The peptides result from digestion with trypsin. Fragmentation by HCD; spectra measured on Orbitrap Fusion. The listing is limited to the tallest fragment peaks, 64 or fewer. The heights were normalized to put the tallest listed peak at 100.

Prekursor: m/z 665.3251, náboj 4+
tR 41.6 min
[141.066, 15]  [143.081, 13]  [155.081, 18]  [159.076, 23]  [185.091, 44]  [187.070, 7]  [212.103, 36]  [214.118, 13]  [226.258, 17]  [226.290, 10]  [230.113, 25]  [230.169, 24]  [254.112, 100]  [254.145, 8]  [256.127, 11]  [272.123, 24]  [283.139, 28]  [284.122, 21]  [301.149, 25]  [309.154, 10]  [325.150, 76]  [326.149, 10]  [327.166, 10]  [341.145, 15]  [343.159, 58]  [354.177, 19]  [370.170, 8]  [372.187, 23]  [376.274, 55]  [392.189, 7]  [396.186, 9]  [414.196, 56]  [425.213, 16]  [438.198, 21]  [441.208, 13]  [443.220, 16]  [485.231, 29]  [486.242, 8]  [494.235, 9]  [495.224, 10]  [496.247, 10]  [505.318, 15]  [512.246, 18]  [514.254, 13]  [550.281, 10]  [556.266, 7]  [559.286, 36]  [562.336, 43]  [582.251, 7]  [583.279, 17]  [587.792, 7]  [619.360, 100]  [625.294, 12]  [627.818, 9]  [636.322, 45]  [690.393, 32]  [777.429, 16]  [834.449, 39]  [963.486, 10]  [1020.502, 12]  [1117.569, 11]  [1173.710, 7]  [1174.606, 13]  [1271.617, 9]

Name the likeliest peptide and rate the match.
(ac)-AASAAAASAAAASAASGSPGPGEGSAGGEK(tmt) [99%]

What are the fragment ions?
141.066: internal AS-H2O; 143.081: internal AA; 155.081: internal PG; 159.076: internal AS; 185.091: b2; 187.070: internal GE; 212.103: internal GPG; 214.118: internal AAA; 230.113: internal ASA; 230.169: cleaved tag; 254.112: b3-H2O; 272.123: b3; 284.122: internal PGE; 301.149: internal ASAA; 309.154: internal PGPG; 325.150: b4-H2O; 341.145: internal GPGE; 343.159: b4; 376.274: y1; 396.186: b5-H2O; 414.196: b5; 438.198: internal PGPGE; 485.231: b6; 505.318: y2; 550.281: y10-H2O²⁺; 556.266: b7; 559.286: y10²⁺; 562.336: y3; 587.792: y11²⁺; 619.360: y4; 625.294: b8-H2O; 627.818: y12-NH3²⁺; 636.322: y12²⁺; 690.393: y5; 777.429: y6; 834.449: y7; 963.486: y8; 1020.502: y9; 1117.569: y10; 1271.617: y12

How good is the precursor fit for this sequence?
We calculate m/z 665.3256, so the error is -0.7 ppm.

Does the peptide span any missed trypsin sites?
Count: 0.

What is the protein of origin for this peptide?
Transcription intermediary factor 1-beta (TRIM28, Q13263), residues 2 to 31.

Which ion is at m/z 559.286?
m/z 559.286 is due to y10²⁺, that is, the last 10 residues (PGEGSAGGEK), charge 2+.